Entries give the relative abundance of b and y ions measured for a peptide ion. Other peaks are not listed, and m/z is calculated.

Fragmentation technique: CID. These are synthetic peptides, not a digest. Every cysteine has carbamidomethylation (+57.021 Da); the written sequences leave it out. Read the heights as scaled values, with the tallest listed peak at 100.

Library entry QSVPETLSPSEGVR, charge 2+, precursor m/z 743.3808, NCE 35
(216.0979 2.0) [b2]  (315.1663 16.0) [b3]  (331.2088 1.0) [y3]  (422.7298 1.0) [y8(2+)]  (541.2617 1.0) [b5]  (586.3013 47.0) [y11(2+)]
(635.8355 9.0) [y12(2+)]  (644.3362 24.0) [y6]  (731.3682 43.0) [y7]  (755.3934 2.0) [b7]  (842.4254 3.0) [b8]  (844.4523 9.0) [y8]
(945.5000 11.0) [y9]  (1074.5426 2.0) [y10]  (1171.5953 100.0) [y11]  (1270.6637 2.0) [y12]  (1311.6427 2.0) [b13]

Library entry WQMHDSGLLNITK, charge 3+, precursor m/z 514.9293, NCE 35
(248.1605 7.7) [y2]  (294.6894 19.2) [y5(2+)]  (315.1452 15.4) [b2]  (349.6394 7.7) [b5(2+)]  (351.2314 7.7) [y6(2+)]  (361.2445 7.7) [y3]
(393.1554 7.7) [b6(2+)]  (421.6661 3.8) [b7(2+)]  (423.2582 3.8) [y8(2+)]  (475.2875 50.0) [y4]  (478.2082 19.2) [b8(2+)]  (534.7502 7.7) [b9(2+)]
(549.3011 7.7) [y10(2+)]  (583.2446 7.7) [b4]  (588.3715 96.1) [y5]  (591.7717 11.5) [b10(2+)]  (614.8214 100.0) [y11(2+)]  (648.3137 3.8) [b11(2+)]
(678.8506 50.0) [y12(2+)]  (698.2715 23.1) [b5]  (698.8375 11.5) [b12(2+)]  (701.4556 11.5) [y6]  (758.4771 23.1) [y7]  (842.3250 3.8) [b7]
(845.5091 11.5) [y8]  (955.4091 7.7) [b8]  (960.5360 7.7) [y9]

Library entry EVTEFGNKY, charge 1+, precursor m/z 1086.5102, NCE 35
(310.1761 3.0) [y2]  (330.1660 2.0) [b3]  (424.2191 13.0) [y3]  (459.2086 13.0) [b4]  (481.2405 38.0) [y4]  (606.2770 21.0) [b5]
(628.3090 100.0) [y5]  (663.2985 10.0) [b6]  (757.3515 30.0) [y6]  (777.3414 22.0) [b7]  (858.3992 79.0) [y7]  (905.4363 39.0) [b8]
(957.4677 20.0) [y8]

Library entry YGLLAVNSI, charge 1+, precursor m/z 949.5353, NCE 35
(333.1768 2.0) [y3]  (334.1761 4.0) [b3]  (432.2453 2.0) [y4]  (447.2602 7.0) [b4]  (503.2824 10.0) [y5]  (518.2973 34.0) [b5]
(616.3665 12.0) [y6]  (617.3657 100.0) [b6]  (729.4505 14.0) [y7]  (731.4086 36.0) [b7]  (818.4407 78.0) [b8]

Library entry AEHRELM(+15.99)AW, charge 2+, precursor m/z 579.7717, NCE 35
(201.0870 1.0) [b2]  (205.0972 8.0) [y1]  (276.1343 13.0) [y2]  (338.1459 3.0) [b3]  (368.6905 3.0) [b6(2+)]  (423.1697 8.0) [y3]
(442.2082 60.0) [b7(2+)]  (477.7267 100.0) [b8(2+)]  (479.7318 58.0) [y7(2+)]  (494.2470 6.0) [b4]  (536.2537 4.0) [y4]  (544.2531 3.0) [y8(2+)]
(623.2896 4.0) [b5]  (665.2963 1.0) [y5]  (736.3737 20.0) [b6]  (821.3975 9.0) [y6]  (883.4091 22.0) [b7]  (954.4462 11.0) [b8]
(958.4564 5.0) [y7]

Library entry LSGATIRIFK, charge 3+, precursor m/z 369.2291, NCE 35
(201.1234 12.0) [b2]  (389.2527 1.0) [y6(2+)]  (453.2820 100.0) [y8(2+)]  (496.7980 67.0) [y9(2+)]

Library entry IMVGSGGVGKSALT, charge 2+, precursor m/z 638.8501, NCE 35
(233.1496 6.0) [y2]  (245.1318 7.0) [b2]  (344.2002 5.0) [b3]  (391.2187 1.0) [y4]  (395.2269 2.0) [y9(2+)]  (401.2217 2.0) [b4]
(438.7429 3.0) [y10(2+)]  (467.2536 1.0) [y11(2+)]  (487.2604 2.0) [b11(2+)]  (488.2537 3.0) [b5]  (516.7878 19.0) [y12(2+)]  (519.3137 9.0) [y5]
(522.7789 39.0) [b12(2+)]  (545.2752 3.0) [b6]  (576.3351 19.0) [y6]  (579.3210 100.0) [b13(2+)]  (582.3081 4.0) [y13(2+)]  (602.2966 12.0) [b7]
(675.4036 3.0) [y7]  (701.3651 25.0) [b8]  (732.4250 6.0) [y8]  (758.3865 3.0) [b9]  (789.4465 10.0) [y9]  (876.4785 5.0) [y10]
(886.4815 8.0) [b10]  (933.5000 22.0) [y11]  (973.5135 4.0) [b11]  (1032.5684 13.0) [y12]  (1044.5507 52.0) [b12]  (1157.6348 7.0) [b13]

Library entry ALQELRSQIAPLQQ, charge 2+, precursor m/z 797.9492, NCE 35
(275.1350 3.0) [y2]  (485.2718 55.0) [y4]  (555.3137 3.0) [b5]  (556.3090 37.0) [y5]  (660.8853 3.0) [b12(2+)]  (669.3930 5.0) [y6]
(705.8886 2.0) [y12(2+)]  (711.4148 8.0) [b6]  (724.9146 21.0) [b13(2+)]  (762.4307 2.0) [y13(2+)]  (884.4836 4.0) [y8]  (926.5054 7.0) [b8]
(1039.5895 47.0) [b9]  (1040.5847 22.0) [y9]  (1110.6266 100.0) [b10]  (1320.7634 5.0) [b12]  (1448.8220 3.0) [b13]

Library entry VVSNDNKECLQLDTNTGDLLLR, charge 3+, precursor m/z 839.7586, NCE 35
(286.1761 2.0) [b3]  (288.2030 14.0) [y2]  (400.2191 1.0) [b4]  (401.2871 19.0) [y3]  (443.7169 2.0) [b8(2+)]  (501.7826 3.0) [y9(2+)]
(514.3712 19.0) [y4]  (515.2460 14.0) [b5]  (523.7322 3.0) [b9(2+)]  (559.2960 7.0) [y10(2+)]  (580.2742 10.0) [b10(2+)]  (615.8381 11.0) [y11(2+)]
(629.3981 19.0) [y5]  (644.3035 68.0) [b11(2+)]  (679.8674 14.0) [y12(2+)]  (686.4196 76.0) [y6]  (700.8456 100.0) [b12(2+)]  (736.4094 5.0) [y13(2+)]
(757.3839 12.0) [b7]  (758.3590 83.0) [b13(2+)]  (787.4672 54.0) [y7]  (808.8829 87.0) [b14(2+)]  (816.4247 7.0) [y14(2+)]  (865.9044 30.0) [b15(2+)]
(880.9460 3.0) [y15(2+)]  (886.4265 12.0) [b8]  (901.5101 46.0) [y8]  (916.4282 67.0) [b16(2+)]  (944.9935 19.0) [y16(2+)]  (1002.0150 7.0) [y17(2+)]
(1002.5579 76.0) [y9]  (1046.4572 14.0) [b9]  (1058.9944 41.0) [b19(2+)]  (1115.5365 52.0) [b20(2+)]  (1116.5499 30.0) [y19(2+)]  (1117.5848 94.0) [y10]
(1159.5413 80.0) [b10]  (1172.0785 41.0) [b21(2+)]  (1209.6001 2.0) [y21(2+)]  (1230.6688 42.0) [y11]  (1287.5997 19.0) [b11]  (1358.7274 6.0) [y12]
(1400.6838 9.0) [b12]  (1515.7108 4.0) [b13]  (1616.7584 2.0) [b14]

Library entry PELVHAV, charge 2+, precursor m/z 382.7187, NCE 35
(118.0863 3.0) [y1]  (189.1234 18.0) [y2]  (227.1026 28.0) [b2]  (269.6710 1.0) [y5(2+)]  (288.6606 100.0) [b5(2+)]  (324.1792 95.0) [b6(2+)]
(326.1823 12.0) [y3]  (340.1867 10.0) [b3]  (425.2507 9.0) [y4]  (439.2551 7.0) [b4]  (538.3348 51.0) [y5]  (576.3140 30.0) [b5]
(647.3511 5.0) [b6]  (667.3774 18.0) [y6]

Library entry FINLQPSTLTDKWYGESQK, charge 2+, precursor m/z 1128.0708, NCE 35
(362.2034 2.0) [y3]  (375.2027 11.0) [b3]  (488.2867 8.0) [b4]  (548.2675 7.0) [y5]  (616.3453 9.0) [b5]  (711.3308 11.0) [y6]
(713.3981 2.0) [b6]  (771.8754 1.0) [y13(2+)]  (820.4017 13.0) [y14(2+)]  (884.4310 4.0) [y15(2+)]  (897.4101 11.0) [y7]  (901.4778 2.0) [b8]
(940.9731 5.0) [y16(2+)]  (997.9945 14.0) [y17(2+)]  (1014.5618 2.0) [b9]  (1025.5051 22.0) [y8]  (1055.0181 4.0) [b18(2+)]  (1115.6095 1.0) [b10]
(1140.5320 3.0) [y9]  (1230.6365 4.0) [b11]  (1241.5797 11.0) [y10]  (1354.6637 7.0) [y11]  (1358.7314 2.0) [b12]  (1455.7114 5.0) [y12]
(1542.7434 4.0) [y13]  (1544.8108 6.0) [b13]  (1639.7963 100.0) [y14]  (1707.8740 5.0) [b14]  (1767.8549 3.0) [y15]  (1880.9388 1.0) [y16]
(1893.9381 4.0) [b16]

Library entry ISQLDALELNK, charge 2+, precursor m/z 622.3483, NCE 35
(201.1234 3.0) [b2]  (261.1557 14.0) [y2]  (329.1819 19.0) [b3]  (374.2398 31.0) [y3]  (442.2660 24.0) [b4]  (503.2824 63.0) [y4]
(522.2902 54.0) [y9(2+)]  (557.2930 25.0) [b5]  (565.8062 21.0) [y10(2+)]  (616.3665 24.0) [y5]  (628.3301 6.0) [b6]  (687.4036 40.0) [y6]
(741.4141 33.0) [b7]  (802.4305 100.0) [y7]  (870.4567 24.0) [b8]  (915.5146 71.0) [y8]  (983.5408 17.0) [b9]  (1043.5731 25.0) [y9]
(1097.5837 11.0) [b10]  (1130.6052 17.0) [y10]

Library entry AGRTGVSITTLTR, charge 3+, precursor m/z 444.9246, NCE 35
(175.1190 5.0) [y1]  (245.6528 4.0) [y4(2+)]  (271.6559 3.0) [b6(2+)]  (276.1666 27.0) [y2]  (285.1670 1.0) [b3]  (296.1767 41.0) [y5(2+)]
(315.1719 6.0) [b7(2+)]  (352.7187 12.0) [y6(2+)]  (371.7140 66.0) [b8(2+)]  (386.2146 2.0) [b4]  (389.2507 45.0) [y3]  (396.2347 8.0) [y7(2+)]
(422.2378 70.0) [b9(2+)]  (472.7616 18.0) [b10(2+)]  (474.2797 2.0) [y9(2+)]  (490.2984 70.0) [y4]  (529.3036 10.0) [b11(2+)]  (542.3045 17.0) [b6]
(579.8275 10.0) [b12(2+)]  (591.3461 100.0) [y5]  (602.8541 1.0) [y11(2+)]  (629.3365 17.0) [b7]  (631.3647 1.0) [y12(2+)]  (704.4301 6.0) [y6]
(742.4206 28.0) [b8]  (791.4622 3.0) [y7]  (843.4683 4.0) [b9]

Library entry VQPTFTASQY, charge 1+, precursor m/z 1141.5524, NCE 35
(569.2566 5.0) [y5]  (573.3031 3.0) [b5]  (674.3508 5.0) [b6]  (716.3250 5.0) [y6]  (745.3879 16.0) [b7]  (832.4199 10.0) [b8]
(914.4254 100.0) [y8]  (960.4785 27.0) [b9]